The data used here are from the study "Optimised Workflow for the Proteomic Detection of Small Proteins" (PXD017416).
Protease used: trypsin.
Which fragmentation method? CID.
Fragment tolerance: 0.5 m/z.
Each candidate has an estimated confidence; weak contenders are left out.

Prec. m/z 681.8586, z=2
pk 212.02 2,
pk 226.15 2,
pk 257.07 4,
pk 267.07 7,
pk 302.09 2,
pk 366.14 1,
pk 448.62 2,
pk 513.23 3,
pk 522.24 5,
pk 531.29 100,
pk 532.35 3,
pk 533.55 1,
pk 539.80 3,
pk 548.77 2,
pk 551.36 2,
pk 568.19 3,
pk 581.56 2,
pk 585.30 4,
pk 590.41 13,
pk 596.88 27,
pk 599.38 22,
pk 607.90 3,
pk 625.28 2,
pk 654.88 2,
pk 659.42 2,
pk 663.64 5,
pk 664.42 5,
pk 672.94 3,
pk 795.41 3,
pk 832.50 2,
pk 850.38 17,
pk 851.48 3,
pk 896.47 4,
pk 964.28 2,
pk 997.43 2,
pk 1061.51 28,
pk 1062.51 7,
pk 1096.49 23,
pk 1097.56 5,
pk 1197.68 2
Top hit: GLMPNPKTGTVTF
How sure: 0.98
Could also be: none
Elemental formula: C61H99N15O18S
Calculated monoisotopic mass: 1361.7013 Da
Error: +1.0 ppm
Share of listed intensity explained: 85%
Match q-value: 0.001
Observed mass: 1361.703 Da
Termini: one end was not made by the enzyme
Order not shown by the fragments: G1-L2, P4-N5, P6-G9
Fragment ions: y2 +TF at 267.07, y3 +V at 366.14, y8 at 850.38, y10 +PN at 1061.51, y10^2 at 531.29, y11^2 +M at 596.88, b3 +GLM at 302.09, b5 +PN at 513.23, b9 at 896.47, b10 +T at 997.43, b11 +V at 1096.49, b11^2 at 548.77, b12 +T at 1197.68, b12^2 at 599.38, y10-18^2 at 522.24, b12-18^2 at 590.41, p-18^2 at 672.94, y8 iso1 at 851.48, y10 iso1 at 1062.51, b11 iso1 at 1097.56